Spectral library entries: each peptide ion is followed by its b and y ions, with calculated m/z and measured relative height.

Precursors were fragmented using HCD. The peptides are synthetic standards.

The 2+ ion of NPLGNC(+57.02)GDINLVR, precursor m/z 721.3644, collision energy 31
[175.119,39] (y1); [212.103,28] (b2);
[274.187,7] (y2); [325.187,35] (b3);
[382.208,13] (b4); [387.271,6] (y3);
[473.742,2] (y8²⁺); [496.251,3] (b5);
[501.314,16] (y4); [530.764,1] (y9²⁺);
[559.275,2] (y10²⁺); [614.398,26] (y5);
[615.817,4] (y11²⁺); [656.282,4] (b6);
[664.343,27] (y12²⁺); [729.425,8] (y6);
[786.447,24] (y7); [828.331,4] (b8);
[941.415,3] (b9); [946.477,26] (y8);
[1055.458,1] (b10); [1060.520,27] (y9);
[1117.542,100] (y10); [1168.542,1] (b11);
[1230.626,19] (y11); [1267.610,1] (b12)

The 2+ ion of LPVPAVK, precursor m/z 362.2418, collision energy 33
[147.113,18] (y1); [207.639,3] (y4²⁺);
[211.144,7] (b2); [246.181,21] (y2);
[305.700,6] (y6²⁺); [310.213,1] (b3);
[317.218,9] (y3); [414.271,100] (y4);
[478.302,1] (b5); [513.340,11] (y5);
[610.392,10] (y6)

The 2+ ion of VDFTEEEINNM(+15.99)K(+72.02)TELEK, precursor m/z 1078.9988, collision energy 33
[147.113,39] (y1); [215.103,69] (b2);
[276.155,47] (y2); [362.171,39] (b3);
[389.239,42] (y3); [463.219,34] (b4);
[518.282,71] (y4); [592.261,20] (b5);
[619.330,87] (y5); [721.304,23] (b6);
[819.446,67] (y6); [850.346,29] (b7);
[966.481,29] (y7); [1080.524,46] (y8);
[1194.567,100] (y9); [1307.651,48] (y10);
[1436.694,32] (y11); [1565.736,30] (y12);
[1639.716,28] (b13); [1694.779,15] (y13)

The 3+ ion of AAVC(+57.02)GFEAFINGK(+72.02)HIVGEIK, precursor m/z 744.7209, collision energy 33
[143.081,60] (b2); [147.113,80] (y1);
[242.150,50] (b3); [260.197,58] (y2);
[446.261,56] (y4); [545.329,47] (y5);
[583.830,15] (y10²⁺); [640.372,19] (y11²⁺);
[658.413,23] (y6); [713.906,25] (y12²⁺);
[749.425,26] (y13²⁺); [795.472,43] (y7);
[813.946,20] (y14²⁺); [887.480,15] (y15²⁺);
[915.991,39] (y16²⁺); [1052.610,60] (y9);
[1166.653,100] (y10); [1279.737,64] (y11);
[1426.805,38] (y12); [1497.842,17] (y13);
[1626.885,8] (y14)

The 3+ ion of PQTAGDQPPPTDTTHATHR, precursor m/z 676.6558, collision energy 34
[175.119,55] (y1); [207.116,39] (y3²⁺);
[226.119,50] (b2); [484.263,16] (y4);
[568.776,18] (y10²⁺); [570.252,22] (b6);
[617.302,77] (y11²⁺); [621.322,10] (y5);
[665.829,100] (y12²⁺); [698.310,32] (b7);
[823.417,13] (y7); [1136.544,68] (y10);
[1233.597,55] (y11); [1330.650,28] (y12)

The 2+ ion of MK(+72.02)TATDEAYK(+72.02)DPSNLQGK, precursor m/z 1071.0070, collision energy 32
[147.113,35] (y1); [204.134,22] (y2);
[332.164,73] (b2); [332.193,20] (y3);
[433.212,16] (b3); [445.277,2] (y4);
[504.249,3] (b4); [559.320,3] (y5);
[605.296,9] (b5); [646.352,13] (y6);
[743.405,100] (y7); [858.432,23] (y8);
[1058.548,9] (y9); [1083.466,9] (b9);
[1221.611,9] (y10); [1292.648,3] (y11);
[1809.821,6] (b15); [1809.850,6] (y16)

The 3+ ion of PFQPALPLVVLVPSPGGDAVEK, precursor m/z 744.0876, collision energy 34
[147.113,12] (y1); [245.128,8] (b2);
[276.155,5] (y2); [373.187,28] (b3);
[386.695,19] (y8²⁺); [446.261,14] (y4);
[478.738,4] (y10²⁺); [541.277,7] (b5);
[618.309,8] (y6); [654.361,50] (b6);
[675.331,8] (y7); [772.384,55] (y8);
[859.416,17] (y9); [864.498,63] (b8);
[956.468,100] (y10); [963.566,52] (b9);
[1055.537,11] (y11); [1062.635,22] (b10)

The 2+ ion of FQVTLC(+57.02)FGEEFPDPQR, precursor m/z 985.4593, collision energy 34
[175.119,19] (y1); [276.134,46] (b2);
[303.178,3] (y2); [375.203,6] (b3);
[400.230,100] (y3); [476.250,3] (b4);
[515.257,1] (y4); [612.310,11] (y5);
[759.378,11] (y6); [888.421,7] (y7);
[1017.464,3] (y8); [1074.485,18] (y9);
[1221.553,16] (y10); [1381.584,22] (y11);
[1494.668,10] (y12); [1595.716,13] (y13);
[1694.784,7] (y14)

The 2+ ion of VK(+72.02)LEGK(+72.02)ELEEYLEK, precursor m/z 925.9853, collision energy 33
[147.113,30] (y1); [276.155,9] (y2);
[300.192,100] (b2); [389.239,13] (y3);
[413.276,21] (b3); [552.303,20] (y4);
[681.345,13] (y5); [810.388,13] (y6);
[923.472,16] (y7); [928.499,11] (b7);
[1052.515,14] (y8); [1252.631,10] (y9);
[1309.652,35] (y10); [1438.695,21] (y11);
[1551.779,11] (y12)

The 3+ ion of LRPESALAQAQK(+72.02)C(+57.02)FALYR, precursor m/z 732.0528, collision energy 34
[175.119,43] (y1); [270.192,14] (b2);
[327.682,7] (b6²⁺); [338.182,44] (y2);
[384.224,24] (b7²⁺); [419.743,24] (b8²⁺);
[451.266,33] (y3); [483.772,7] (b9²⁺);
[496.288,8] (b4); [519.291,9] (b10²⁺);
[522.303,44] (y4); [583.320,7] (b5);
[654.357,82] (b6); [669.372,54] (y5);
[683.378,10] (b12²⁺); [767.441,100] (b7);
[838.478,86] (b8); [966.537,47] (b9);
[1037.574,27] (b10); [1165.632,35] (b11);
[1365.749,7] (b12)